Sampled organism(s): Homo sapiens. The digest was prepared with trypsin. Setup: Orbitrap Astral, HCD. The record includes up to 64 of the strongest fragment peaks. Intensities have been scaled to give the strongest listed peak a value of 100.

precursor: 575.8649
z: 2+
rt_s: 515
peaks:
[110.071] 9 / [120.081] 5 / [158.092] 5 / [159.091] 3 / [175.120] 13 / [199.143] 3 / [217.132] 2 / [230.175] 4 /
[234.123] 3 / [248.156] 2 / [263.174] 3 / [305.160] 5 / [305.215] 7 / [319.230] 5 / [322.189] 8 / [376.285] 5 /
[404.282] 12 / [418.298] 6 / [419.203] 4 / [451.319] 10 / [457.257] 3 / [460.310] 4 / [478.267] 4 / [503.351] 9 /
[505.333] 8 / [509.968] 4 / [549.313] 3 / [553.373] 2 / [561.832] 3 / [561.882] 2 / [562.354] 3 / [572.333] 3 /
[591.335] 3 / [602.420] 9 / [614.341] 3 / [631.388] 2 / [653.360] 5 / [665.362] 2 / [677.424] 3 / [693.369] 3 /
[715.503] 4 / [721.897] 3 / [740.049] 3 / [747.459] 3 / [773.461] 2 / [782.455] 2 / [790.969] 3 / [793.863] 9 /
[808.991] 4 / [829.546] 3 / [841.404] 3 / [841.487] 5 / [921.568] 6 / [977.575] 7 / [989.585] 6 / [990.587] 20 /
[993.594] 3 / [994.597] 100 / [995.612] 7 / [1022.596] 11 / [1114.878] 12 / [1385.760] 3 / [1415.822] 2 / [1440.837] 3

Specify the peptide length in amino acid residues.
7 residues.

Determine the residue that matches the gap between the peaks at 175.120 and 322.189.
A residue mass of 147.068, that of phenylalanine (F), matches the observed gap of 147.069.

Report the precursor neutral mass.
Neutral mass: 1149.715 Da; formula: (m/z − 1.00728) × 2.

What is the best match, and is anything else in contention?
* [+304.2071]-VVVLNFR (99%)

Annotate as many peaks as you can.
F immonium 120.081, y1-NH3 158.092, y1 175.120, y2-NH3 305.160, cleaved tag 305.215, y2 322.189, a1 376.285, b1 404.282, y3-NH3 419.203, b2 503.351, y4 549.313, b3 602.420, b4 715.503, y6 747.459, b5 829.546